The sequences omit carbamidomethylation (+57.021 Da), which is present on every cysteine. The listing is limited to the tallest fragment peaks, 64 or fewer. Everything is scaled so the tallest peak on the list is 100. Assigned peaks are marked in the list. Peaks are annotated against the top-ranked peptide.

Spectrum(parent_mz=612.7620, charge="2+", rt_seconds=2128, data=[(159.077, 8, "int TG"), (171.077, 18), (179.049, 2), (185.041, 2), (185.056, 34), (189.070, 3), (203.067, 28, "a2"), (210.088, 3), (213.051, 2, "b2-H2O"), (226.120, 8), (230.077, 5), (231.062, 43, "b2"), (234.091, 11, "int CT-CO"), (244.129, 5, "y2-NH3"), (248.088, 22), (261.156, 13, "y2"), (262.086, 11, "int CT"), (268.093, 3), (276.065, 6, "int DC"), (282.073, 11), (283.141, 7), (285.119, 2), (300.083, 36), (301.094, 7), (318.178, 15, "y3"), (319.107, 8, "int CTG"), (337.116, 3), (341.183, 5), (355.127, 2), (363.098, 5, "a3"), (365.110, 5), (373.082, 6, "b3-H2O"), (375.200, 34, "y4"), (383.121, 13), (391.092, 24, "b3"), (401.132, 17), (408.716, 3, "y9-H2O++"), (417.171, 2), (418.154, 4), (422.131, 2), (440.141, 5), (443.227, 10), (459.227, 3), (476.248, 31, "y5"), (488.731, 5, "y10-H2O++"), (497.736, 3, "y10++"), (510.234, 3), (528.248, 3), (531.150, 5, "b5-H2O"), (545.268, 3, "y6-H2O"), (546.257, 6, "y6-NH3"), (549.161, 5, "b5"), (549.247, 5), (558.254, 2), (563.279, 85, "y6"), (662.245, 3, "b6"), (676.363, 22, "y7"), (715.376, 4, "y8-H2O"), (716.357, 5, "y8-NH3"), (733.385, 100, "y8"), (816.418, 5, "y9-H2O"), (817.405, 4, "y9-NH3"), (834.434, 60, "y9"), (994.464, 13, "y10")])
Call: DDCTGLSTGGNK
Probability correct: 0.99
Alternatives: nothing close
Theoretical neutral mass: 1223.5088 Da | Bond coverage: 9 of 11 | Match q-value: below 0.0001 | Neutral mass: 1223.509 Da

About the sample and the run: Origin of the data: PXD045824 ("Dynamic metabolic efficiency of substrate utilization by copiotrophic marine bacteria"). Species in the dataset: Alteromonas macleodii and Ruegeria pomeroyi DSS-3. Recorded for this sample: strain: DSS-3; material: cells; medium: acetate. The protein sample was treated with trypsin for digestion. The data come from Orbitrap Fusion.